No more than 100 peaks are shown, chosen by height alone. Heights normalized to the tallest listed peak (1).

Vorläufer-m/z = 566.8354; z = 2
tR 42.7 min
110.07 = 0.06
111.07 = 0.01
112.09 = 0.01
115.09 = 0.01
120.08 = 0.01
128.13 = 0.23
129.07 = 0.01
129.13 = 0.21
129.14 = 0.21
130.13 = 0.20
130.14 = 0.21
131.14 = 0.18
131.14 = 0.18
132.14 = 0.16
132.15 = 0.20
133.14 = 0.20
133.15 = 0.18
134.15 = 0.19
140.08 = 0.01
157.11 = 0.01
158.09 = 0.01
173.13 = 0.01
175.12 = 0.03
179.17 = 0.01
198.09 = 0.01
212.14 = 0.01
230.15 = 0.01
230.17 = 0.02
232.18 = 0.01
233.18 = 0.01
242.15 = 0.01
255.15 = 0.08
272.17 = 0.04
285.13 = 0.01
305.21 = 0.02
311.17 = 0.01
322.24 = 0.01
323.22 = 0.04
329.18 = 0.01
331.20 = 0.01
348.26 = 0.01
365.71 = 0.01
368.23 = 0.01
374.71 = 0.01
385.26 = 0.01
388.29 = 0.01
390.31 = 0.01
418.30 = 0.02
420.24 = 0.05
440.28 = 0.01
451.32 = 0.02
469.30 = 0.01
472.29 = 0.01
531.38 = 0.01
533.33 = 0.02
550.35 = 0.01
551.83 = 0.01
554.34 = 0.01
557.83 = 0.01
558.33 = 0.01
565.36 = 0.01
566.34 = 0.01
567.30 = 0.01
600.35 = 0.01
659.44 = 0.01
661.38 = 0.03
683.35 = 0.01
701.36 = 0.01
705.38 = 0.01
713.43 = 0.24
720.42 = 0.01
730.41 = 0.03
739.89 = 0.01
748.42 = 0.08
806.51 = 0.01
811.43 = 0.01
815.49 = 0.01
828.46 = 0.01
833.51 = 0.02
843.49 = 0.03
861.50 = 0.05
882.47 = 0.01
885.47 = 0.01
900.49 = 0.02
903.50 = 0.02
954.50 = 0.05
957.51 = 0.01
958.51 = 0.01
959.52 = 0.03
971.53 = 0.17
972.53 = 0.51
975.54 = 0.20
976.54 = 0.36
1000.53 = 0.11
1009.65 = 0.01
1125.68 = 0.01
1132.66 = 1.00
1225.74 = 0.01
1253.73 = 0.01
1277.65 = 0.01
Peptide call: (tmtpro)-DIQSLPR
Reliability: 0.99
Molecular formula: C43[13C]7H86N12[15N]2O15 | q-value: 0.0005
Fragment assignments: 175.12 y1 | 272.17 y2 | 385.26 y3 | 472.29 y4 | 600.35 y5 | 713.43 y6 | 420.24 b1 | 533.33 b2 | 661.38 b3 | 748.42 b4 | 861.50 b5 | 157.11 y1-H2O | 158.09 y1-NH3 | 255.15 y2-NH3 | 368.23 y3-NH3 | 730.41 b4-H2O | 843.49 b5-H2O | 720.42 a4 | 833.51 a5 | 557.83 prec-H2O 2+ | 1132.66 prec | 311.17 IQS-H2O internal | 329.18 IQS internal | 112.09 immonium R-NH3 | 305.21 tag ion | 128.13 tag reporter | 129.13 tag reporter | 129.14 tag reporter | 130.13 tag reporter | 130.14 tag reporter | 131.14 tag reporter | 131.14 tag reporter | 132.14 tag reporter | 132.15 tag reporter | 133.14 tag reporter | 133.15 tag reporter | 134.15 tag reporter

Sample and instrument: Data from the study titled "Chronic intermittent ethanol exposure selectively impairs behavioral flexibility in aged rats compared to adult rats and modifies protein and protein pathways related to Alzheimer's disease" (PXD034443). This one is from Rattus norvegicus. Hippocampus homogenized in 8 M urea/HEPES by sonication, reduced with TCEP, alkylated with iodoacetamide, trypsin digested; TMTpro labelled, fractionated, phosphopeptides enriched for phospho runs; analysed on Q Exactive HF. Sample conditions: material: hippocampus; time: aged (70 weeks old at start); tmt mix: ethanol gavage and water gavage rats; fraction: 21. The protease used was trypsin. Recorded on Q Exactive HF.